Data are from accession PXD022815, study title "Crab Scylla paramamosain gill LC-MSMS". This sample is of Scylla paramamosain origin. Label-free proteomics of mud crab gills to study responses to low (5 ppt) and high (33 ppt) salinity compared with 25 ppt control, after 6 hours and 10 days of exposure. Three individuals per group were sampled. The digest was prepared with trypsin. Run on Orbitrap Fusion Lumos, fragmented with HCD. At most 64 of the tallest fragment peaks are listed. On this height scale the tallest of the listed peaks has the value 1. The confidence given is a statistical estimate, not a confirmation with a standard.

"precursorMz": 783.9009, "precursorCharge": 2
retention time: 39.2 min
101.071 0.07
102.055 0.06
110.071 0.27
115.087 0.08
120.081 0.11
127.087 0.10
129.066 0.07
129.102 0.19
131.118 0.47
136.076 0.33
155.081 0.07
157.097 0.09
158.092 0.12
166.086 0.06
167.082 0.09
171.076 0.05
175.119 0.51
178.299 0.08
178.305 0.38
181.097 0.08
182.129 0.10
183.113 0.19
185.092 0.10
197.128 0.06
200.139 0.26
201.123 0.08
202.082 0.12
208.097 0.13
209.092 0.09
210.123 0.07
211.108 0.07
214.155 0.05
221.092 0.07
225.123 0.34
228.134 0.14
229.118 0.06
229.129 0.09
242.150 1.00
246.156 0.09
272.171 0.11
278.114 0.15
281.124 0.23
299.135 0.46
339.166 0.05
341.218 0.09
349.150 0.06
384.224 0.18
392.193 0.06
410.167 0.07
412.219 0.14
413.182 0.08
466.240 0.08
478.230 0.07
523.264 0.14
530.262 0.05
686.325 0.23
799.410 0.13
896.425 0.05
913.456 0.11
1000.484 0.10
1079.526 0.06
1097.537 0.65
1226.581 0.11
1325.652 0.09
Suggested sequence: IQVEPSNIYGGYAR (prob. 0.99)
Mods: none
Chemical formula: C70H107N19O22
Theoretical neutral mass: 1565.7838 Da
Backbone bonds with an ion: 11 of 13
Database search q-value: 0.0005
Source protein: Dumpy (O3P69_017261, A0AAW0TUY6)
Position in protein: 7512-7525
Residues the ladder does not order: I1-Q2, G11-Y12
Fragment annotation: {"175.119": "y1", "246.156": "y2", "466.240": "y4", "523.264": "y5", "686.325": "y6", "799.410": "y7", "913.456": "y8", "1000.484": "y9", "1097.537": "y10", "1226.581": "y11", "1325.652": "y12", "242.150": "b2", "341.218": "b3", "158.092": "y1-NH3", "229.129": "y2-NH3", "392.193": "y3-NH3", "896.425": "y8-NH3", "1079.526": "y10-H2O", "225.123": "b2-NH3", "214.155": "a2", "157.097": "int. PS-CO", "167.082": "int. PS-H2O", "185.092": "int. PS", "200.139": "int. QV-CO", "201.123": "int. VE-CO", "202.082": "int. SN", "211.108": "int. VE-H2O", "221.092": "int. YG", "228.134": "int. QV", "229.118": "int. VE", "278.114": "int. YGG", "281.124": "int. PSN-H2O", "299.135": "int. PSN", "349.150": "int. GGYA", "412.219": "int. PSNI", "478.230": "int. SNIY", "101.071": "imm(Q)", "102.055": "imm(E)", "136.076": "imm(Y)"}